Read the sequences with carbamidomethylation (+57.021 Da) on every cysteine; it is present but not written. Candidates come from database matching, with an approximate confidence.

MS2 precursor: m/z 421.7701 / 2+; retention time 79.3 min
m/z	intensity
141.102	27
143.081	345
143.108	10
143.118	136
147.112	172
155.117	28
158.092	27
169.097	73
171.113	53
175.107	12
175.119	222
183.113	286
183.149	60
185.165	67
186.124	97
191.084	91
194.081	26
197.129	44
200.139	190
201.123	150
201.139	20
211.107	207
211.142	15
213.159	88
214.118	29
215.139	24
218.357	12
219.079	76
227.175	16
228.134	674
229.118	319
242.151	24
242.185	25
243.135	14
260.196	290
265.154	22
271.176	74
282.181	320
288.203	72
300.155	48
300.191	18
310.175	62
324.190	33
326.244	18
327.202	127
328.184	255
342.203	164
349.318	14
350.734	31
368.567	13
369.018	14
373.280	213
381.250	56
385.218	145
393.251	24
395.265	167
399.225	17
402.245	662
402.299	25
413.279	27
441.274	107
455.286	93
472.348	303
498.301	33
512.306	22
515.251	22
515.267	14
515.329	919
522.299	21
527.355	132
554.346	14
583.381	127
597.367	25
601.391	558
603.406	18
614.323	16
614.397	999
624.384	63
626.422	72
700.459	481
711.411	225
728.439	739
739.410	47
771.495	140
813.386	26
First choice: AAVEVLLK (confidence 99%)
Mods: none | Calculated mass: 841.5273 Da | Precursor mass error: -2.0 ppm | Matched intensity: 29% | Organism: Bdellovibrio bacteriovorus | Residues the ladder does not order: none
Fragment ions:
601.391,y5
700.459,y6
143.081,b2
472.348,y4
260.196,y2
328.184,int. VEV
373.280,y3
147.112,y1
342.203,int. EVL
771.495,y7
583.381,y5-H2O
455.286,int. EVLL
310.175,int. VEV-H2O
300.155,int. AVE
324.190,int. EVL-H2O
350.734,y6++
242.185,y2-H2O
242.151,b3
326.244,int. VLL
399.225,int. AVEV
Looks chimeric with: LNVINIR (2+), giving y1 175.119, b2 228.134, y2 288.203, b3 327.202, y3 402.245, y4 515.329, y5 614.397, y6 728.439

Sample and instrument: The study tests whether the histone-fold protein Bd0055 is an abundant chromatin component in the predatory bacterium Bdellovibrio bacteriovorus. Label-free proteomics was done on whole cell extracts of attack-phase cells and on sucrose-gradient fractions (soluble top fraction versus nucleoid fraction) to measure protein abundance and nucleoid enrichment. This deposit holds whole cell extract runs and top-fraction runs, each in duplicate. Conditions of this sample: organism: Bdellovibrio bacteriovorus; material: cells; extract: whole cell extract; method: Q Exactive, HCD, 120 min gradient. Protease for the digest: trypsin. The data were collected using HCD fragmentation.